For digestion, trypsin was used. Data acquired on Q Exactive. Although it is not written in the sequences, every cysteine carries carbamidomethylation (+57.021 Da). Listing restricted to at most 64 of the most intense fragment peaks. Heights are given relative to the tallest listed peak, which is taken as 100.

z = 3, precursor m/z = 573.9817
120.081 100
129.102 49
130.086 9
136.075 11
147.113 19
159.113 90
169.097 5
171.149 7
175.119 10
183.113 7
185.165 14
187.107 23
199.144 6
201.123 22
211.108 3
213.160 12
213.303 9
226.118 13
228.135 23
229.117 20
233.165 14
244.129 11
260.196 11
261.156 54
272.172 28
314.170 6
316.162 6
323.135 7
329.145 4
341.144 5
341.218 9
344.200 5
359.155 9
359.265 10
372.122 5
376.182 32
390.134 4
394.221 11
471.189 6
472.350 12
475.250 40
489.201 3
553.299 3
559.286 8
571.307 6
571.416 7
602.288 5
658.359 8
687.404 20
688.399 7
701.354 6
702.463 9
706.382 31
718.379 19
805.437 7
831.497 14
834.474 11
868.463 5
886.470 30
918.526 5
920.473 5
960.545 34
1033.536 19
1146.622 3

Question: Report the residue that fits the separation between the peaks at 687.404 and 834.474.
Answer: The residue mass of phenylalanine (F) is 147.068, which matches the gap of 147.070.

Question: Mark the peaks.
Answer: 120.081: F immonium; 129.102: y1-H2O; 130.086: y1-NH3; 147.113: y1; 169.097: internal PA; 171.149: internal VV-CO; 185.165: internal IV-CO; 199.144: internal VV; 201.123: a2; 211.108: b2-H2O; 213.160: internal IV; 229.117: b2; 244.129: y2-NH3; 261.156: y2; 314.170: internal VVD; 329.145: internal VDN; 344.200: y6^2; 359.155: y3-NH3; 376.182: y3; 475.250: y4; 553.299: b5-H2O; 571.307: b5; 687.404: y6; 701.354: b6-NH3; 718.379: b6; 834.474: y7; 868.463: b8-H2O; 886.470: b8; 1033.536: b9; 1146.622: b10

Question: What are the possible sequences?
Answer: VEVKDFPAFIVVDNK, probability 99%

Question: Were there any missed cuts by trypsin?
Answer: 1 in total, after K4.